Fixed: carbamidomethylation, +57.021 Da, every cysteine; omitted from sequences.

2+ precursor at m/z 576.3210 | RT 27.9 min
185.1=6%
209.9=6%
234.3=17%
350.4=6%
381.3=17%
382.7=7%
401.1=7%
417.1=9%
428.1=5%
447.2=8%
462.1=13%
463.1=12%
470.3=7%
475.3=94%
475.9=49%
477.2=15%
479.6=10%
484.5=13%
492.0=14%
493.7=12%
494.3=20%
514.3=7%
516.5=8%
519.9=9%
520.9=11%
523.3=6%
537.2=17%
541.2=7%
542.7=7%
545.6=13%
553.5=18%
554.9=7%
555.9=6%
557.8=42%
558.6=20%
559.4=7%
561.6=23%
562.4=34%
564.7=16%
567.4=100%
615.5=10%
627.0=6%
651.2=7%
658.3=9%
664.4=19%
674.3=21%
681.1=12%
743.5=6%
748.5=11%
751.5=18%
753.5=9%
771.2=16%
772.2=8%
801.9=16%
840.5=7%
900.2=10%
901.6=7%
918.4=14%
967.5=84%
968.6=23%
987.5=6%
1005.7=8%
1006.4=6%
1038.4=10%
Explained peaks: b2 (185.1); y2 (234.3); y3 (381.3); b4 (401.1); b5-H2O (470.3); y9-H2O^2 (475.3); y9^2 (484.5); y4 (494.3); y10^2 (519.9); b6-H2O (541.2); precursor-H2O^2 (567.4); b7 (658.3); y6 (664.4); a8 (743.5); y7 (751.5); b8-H2O (753.5); b8 (771.2); b8 iso1 (772.2); b9 (918.4); y9 (967.5); y9 iso1 (968.6); b10-H2O (987.5); b10 (1005.7); y10 (1038.4)
Best hit: IASESAVLFSK, 99%
Elemental formula: C52H86N12O17; Theoretical neutral mass: 1150.6234 Da; Error: +3.5 ppm; Bond coverage: 8 of 10; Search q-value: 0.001; From protein: SAM-dependent MTase RsmB/NOP-type domain-containing protein (Tb10.70.0080, Q38AT8); Protein positions: 603-613; Precursor neutral mass: 1150.627 Da; Order not fixed by the main ion series: S3-E4, A6-V7

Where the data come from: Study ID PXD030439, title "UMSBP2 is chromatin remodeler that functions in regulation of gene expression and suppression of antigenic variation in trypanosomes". Species: Trypanosoma brucei. The sample: material: cell lysate; treatment: affinity pull-down with TbUMSBP2 bait; extract: high-salt eluate, SDS-PAGE gel band, tryptic digest. The peptides come from proteins digested with trypsin. Fragmentation by CID; spectra measured on LTQ Orbitrap. Fragments were measured at unit resolution, so match them within 0.5 m/z.